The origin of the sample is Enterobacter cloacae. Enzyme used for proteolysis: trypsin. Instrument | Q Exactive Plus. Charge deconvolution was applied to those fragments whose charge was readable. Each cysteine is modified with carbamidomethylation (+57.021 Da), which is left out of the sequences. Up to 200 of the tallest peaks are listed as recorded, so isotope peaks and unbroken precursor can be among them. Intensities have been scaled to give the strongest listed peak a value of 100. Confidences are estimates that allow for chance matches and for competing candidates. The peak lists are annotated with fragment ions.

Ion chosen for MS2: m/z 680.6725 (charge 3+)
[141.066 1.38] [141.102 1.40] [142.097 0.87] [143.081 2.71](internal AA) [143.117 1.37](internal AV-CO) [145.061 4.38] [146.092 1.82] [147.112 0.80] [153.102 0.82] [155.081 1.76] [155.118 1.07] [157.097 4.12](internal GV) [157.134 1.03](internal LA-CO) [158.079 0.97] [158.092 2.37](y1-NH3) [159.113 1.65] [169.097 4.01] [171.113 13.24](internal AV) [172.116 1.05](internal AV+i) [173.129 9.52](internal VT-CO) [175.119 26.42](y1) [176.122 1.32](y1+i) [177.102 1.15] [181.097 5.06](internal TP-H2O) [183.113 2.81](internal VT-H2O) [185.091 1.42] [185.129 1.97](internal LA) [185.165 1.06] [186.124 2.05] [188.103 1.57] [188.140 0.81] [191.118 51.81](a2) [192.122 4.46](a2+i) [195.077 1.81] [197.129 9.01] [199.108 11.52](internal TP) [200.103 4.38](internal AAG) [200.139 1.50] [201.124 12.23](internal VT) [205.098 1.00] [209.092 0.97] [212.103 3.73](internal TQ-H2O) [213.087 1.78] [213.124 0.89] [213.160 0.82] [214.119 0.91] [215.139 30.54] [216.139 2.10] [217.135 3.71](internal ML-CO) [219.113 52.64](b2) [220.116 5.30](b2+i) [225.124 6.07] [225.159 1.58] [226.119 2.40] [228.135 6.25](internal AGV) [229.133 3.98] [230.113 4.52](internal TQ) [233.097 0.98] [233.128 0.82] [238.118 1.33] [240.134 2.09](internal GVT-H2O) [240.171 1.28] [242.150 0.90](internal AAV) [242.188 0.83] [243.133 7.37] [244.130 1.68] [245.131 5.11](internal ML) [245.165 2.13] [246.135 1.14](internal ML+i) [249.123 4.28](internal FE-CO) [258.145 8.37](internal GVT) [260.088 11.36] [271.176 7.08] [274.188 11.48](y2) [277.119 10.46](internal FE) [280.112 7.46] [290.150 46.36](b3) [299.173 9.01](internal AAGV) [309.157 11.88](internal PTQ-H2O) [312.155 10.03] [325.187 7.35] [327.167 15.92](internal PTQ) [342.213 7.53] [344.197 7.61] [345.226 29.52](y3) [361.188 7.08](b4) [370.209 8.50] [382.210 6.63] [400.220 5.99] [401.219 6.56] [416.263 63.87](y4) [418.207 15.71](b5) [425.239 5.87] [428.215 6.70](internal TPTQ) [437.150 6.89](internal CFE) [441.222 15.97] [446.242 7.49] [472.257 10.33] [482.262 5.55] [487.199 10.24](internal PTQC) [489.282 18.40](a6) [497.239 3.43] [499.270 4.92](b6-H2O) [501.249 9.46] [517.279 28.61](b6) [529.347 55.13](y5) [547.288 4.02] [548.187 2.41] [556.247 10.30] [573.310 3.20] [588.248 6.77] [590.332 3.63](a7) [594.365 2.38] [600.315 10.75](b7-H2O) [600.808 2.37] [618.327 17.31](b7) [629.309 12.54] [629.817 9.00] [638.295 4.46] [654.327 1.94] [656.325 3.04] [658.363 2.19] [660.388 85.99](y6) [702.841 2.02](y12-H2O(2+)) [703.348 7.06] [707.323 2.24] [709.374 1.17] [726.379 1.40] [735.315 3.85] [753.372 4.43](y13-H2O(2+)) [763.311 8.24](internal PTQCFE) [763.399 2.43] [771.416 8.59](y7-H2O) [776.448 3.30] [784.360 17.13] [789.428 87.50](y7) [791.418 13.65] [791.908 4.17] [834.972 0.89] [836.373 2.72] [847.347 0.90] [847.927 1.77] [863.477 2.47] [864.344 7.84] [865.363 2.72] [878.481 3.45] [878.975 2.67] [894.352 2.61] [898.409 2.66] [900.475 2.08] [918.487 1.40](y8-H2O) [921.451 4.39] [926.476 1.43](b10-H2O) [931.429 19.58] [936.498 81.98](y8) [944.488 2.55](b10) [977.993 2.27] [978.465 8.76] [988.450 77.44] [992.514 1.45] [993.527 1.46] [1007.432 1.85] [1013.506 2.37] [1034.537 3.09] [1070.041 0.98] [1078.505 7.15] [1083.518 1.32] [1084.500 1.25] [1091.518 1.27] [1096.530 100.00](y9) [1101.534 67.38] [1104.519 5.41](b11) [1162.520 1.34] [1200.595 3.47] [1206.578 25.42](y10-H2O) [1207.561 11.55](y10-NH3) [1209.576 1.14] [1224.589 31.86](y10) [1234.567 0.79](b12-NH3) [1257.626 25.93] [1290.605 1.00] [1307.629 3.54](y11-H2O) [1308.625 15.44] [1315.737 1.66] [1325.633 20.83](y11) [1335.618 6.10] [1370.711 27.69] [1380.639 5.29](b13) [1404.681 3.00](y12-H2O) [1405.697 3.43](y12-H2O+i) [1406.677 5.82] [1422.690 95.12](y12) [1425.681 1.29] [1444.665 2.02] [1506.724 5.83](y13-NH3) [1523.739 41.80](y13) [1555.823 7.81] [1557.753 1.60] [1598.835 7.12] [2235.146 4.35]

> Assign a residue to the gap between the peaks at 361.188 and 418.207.
The peaks are 57.019 apart, matching glycine (G) with residue mass 57.021.

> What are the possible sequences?
1. AFAAGVTPTQCFEMLAAVR, probability 99%

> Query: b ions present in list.
b2, b3, b4, b5, b6, b7, b10, b11 and b13.